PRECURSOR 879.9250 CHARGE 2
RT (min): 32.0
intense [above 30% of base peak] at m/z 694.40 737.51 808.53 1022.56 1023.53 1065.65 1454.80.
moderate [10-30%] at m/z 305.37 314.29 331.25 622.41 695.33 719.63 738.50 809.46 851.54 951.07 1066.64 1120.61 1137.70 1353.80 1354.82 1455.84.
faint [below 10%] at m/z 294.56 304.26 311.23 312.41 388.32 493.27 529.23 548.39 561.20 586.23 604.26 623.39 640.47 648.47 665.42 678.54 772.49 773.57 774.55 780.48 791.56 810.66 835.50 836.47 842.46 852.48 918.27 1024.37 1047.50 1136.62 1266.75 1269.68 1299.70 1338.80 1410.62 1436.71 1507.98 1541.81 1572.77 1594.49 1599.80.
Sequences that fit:
1. [+304.2054]-TSEDAAADYAEGVR (confidence 98%)
Mods: an iTRAQ 8-plex tag on the N-terminus | Chemical formula: C66[13C]7H115N20[15N]O29 | Calculated mass: 1757.8375 Da | Share of listed intensity explained: 68% | Bond coverage: 8 of 13 | Order not shown by the fragments: A6-D8, Y9-A10, G12-R14
Peaks accounted for:
331.25 → y3
694.40 → y6
1022.56 → y10
1137.70 → y11
1266.75 → y12
1353.80 → y13
493.27 → b2
622.41 → b3
737.51 → b4
808.53 → b5
1065.65 → b8
1299.70 → b10
314.29 → y3-NH3
1120.61 → y11-NH3
604.26 → b3-H2O
719.63 → b4-H2O
1047.50 → b8-H2O
1410.62 → b11-H2O
780.48 → a5
851.54 → a6
791.56 → y7-H2O or b5-NH3
623.39 → b3 iso1
695.33 → y6 iso1
738.50 → b4 iso1
1023.53 → y10 iso1
1066.64 → b8 iso1
1354.82 → y13 iso1

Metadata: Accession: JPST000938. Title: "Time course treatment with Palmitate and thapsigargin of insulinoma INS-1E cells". The sample was taken from Rattus rattus. Experimental condition: material: INS-1E insulinoma cells; strain: INS-1E. Enzyme: trypsin. Which instrument and fragmentation? LTQ Orbitrap Velos and CID. Fragment masses are of low resolution, good to about 0.5 m/z.